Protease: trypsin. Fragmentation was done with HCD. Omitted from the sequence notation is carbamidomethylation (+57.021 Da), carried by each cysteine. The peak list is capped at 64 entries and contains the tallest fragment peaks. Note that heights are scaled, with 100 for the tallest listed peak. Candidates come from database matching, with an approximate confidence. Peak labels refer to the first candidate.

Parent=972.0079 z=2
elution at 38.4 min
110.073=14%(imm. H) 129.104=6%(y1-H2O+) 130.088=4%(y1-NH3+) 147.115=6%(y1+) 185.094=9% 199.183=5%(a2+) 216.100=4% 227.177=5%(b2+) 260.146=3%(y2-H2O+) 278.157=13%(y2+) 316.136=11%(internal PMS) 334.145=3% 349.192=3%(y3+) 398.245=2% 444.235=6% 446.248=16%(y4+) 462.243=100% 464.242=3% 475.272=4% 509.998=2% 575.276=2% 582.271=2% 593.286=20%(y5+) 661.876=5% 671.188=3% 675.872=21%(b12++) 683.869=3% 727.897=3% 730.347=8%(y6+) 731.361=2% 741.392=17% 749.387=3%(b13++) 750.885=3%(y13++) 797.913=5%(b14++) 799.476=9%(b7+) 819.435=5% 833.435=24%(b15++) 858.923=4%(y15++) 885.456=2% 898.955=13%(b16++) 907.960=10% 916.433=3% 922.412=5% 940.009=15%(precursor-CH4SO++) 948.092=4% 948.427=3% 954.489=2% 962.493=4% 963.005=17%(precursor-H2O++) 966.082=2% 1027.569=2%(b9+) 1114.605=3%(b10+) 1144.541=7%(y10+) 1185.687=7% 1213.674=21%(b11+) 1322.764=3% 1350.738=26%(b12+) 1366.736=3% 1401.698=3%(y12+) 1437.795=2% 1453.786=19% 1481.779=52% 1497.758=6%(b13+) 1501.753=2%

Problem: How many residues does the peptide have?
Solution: It contains 17 residues.

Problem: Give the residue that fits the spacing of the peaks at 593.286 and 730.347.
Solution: The spacing of 137.061 matches histidine (H), whose residue mass is 137.059.

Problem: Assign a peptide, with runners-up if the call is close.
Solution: ILSEVTRPMSVHM(ox)PAMK (fairly confident, 95%)

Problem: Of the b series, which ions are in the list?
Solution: b2, b7, b9, b10, b11, b12, b13, b14, b15 and b16.

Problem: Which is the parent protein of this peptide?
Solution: Cerebral dopamine neurotrophic factor (CDNF, Q49AH0), residues 95 to 111.

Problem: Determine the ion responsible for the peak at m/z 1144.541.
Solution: The ion observed at m/z 1144.541 is y10+. It represents the last 10 residues (PMSVHMPAMK), charge 1+.